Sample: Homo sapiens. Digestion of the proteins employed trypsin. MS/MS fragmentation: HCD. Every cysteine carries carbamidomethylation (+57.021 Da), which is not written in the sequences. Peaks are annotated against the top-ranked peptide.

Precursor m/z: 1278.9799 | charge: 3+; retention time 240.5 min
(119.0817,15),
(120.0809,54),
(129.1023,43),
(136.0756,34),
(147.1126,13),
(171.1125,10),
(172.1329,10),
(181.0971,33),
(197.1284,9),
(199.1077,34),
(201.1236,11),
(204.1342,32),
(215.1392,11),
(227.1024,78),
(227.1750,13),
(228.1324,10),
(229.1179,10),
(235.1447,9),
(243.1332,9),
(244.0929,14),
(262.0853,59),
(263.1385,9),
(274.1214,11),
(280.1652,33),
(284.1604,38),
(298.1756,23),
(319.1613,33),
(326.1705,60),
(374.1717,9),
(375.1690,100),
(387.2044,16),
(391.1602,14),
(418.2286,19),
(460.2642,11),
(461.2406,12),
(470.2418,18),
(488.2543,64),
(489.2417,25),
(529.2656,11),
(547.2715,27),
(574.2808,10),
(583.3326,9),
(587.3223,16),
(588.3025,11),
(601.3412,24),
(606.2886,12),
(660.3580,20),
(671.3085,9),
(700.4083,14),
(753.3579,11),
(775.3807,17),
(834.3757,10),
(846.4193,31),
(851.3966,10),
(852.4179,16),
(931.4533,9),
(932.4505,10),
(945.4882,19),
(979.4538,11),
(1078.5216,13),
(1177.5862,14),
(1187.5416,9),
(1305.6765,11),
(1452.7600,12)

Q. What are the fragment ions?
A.
147.11  y1
204.13  y2
319.16  y3
418.23  y4
547.27  y5
660.36  y6
775.38  y7
846.42  y8
945.49  y9
262.09  b2
375.17  b3
488.25  b4
601.34  b5
700.41  b6
1305.68  b11
1452.76  b12
129.10  y1-H2O
529.27  y5-H2O
470.24  b4-H2O
583.33  b5-H2O
171.11  VA internal
181.10  PT-H2O internal
197.13  VP internal
199.11  PT internal
201.12  TV internal
215.14  IE-CO internal
227.10  PE internal
227.18  LL internal
229.12  EV internal
235.14  VY-CO internal
243.13  IE internal
244.09  DQ internal
263.14  VY internal
274.12  CL internal
280.17  VPT-H2O internal
298.18  VPT internal
326.17  PEV internal
374.17  FPE internal
387.20  CLL internal
391.16  DQF internal
461.24  YVPT internal
588.30  PEVYV internal
120.08  immonium F
136.08  immonium Y

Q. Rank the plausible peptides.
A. {"TCLLIVFSKDQFPEVYVPTVFENYVADIEVDGK": "99%"}

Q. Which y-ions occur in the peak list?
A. y1, y2, y3, y4, y5, y6, y7, y8 and y9.

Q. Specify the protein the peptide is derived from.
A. Transforming protein RhoA (RHOA, P61586), residues 19 to 51.

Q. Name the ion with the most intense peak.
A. m/z 375.1690, ion b3, the first 3 residues (TCL), charge 1+.

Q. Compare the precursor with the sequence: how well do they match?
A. Theoretical m/z = 1278.9777, thus error = +1.7 ppm.